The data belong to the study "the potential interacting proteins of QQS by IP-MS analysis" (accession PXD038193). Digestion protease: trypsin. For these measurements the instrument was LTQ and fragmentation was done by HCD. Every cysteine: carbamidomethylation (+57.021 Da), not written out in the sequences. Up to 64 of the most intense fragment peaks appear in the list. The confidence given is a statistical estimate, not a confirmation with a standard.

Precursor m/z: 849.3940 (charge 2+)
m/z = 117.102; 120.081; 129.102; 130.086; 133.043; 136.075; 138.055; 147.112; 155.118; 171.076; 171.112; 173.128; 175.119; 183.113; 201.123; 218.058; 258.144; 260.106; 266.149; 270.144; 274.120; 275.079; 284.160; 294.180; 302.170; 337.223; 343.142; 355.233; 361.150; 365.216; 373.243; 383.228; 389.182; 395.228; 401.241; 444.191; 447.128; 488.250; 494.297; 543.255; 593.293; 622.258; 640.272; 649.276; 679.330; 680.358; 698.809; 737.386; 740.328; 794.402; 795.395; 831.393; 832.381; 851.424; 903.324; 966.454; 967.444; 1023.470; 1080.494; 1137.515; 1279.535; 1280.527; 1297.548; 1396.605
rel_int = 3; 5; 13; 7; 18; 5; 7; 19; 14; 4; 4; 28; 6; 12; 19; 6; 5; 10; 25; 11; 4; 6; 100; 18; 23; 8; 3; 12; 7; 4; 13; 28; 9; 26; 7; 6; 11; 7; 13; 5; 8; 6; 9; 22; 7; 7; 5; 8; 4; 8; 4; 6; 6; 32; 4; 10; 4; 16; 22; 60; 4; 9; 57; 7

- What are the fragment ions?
  284.16: b3-H2O
1137.52: y13
1297.55: y14
851.42: y9
383.23: b4-H2O
173.13: a2
395.23: y3
302.17: b3
1080.49: y12
649.28: y14 2+
201.12: b2
147.11: y1
133.04: imm C(cam)
294.18: y2
1023.47: y11
373.24: a4
494.30: y4
129.10: y1-H2O
183.11: b2-H2O
260.11: internal-VC
966.45: y10
640.27: y14-H2O 2+
1280.53: y14-NH3
794.40: y8
737.39: y7
401.24: b4
680.36: y6
130.09: y1-NH3
1396.61: y15
218.06: internal-CG
275.08: internal-CGG
120.08: imm F
698.81: y15 2+
543.26: b5-H2O
1279.54: y14-H2O
740.33: y16-H2O 2+

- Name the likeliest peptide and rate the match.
    LSTVCGGGDGGGGEVTFK [almost certain]

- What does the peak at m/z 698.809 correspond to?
  m/z 698.809 = y15 2+; the last 15 residues (VCGGGDGGGGEVTFK), charge 2+.

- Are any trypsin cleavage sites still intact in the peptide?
  None present.

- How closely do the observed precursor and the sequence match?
  The m/z should be 849.3936 in theory, so the error is +0.5 ppm.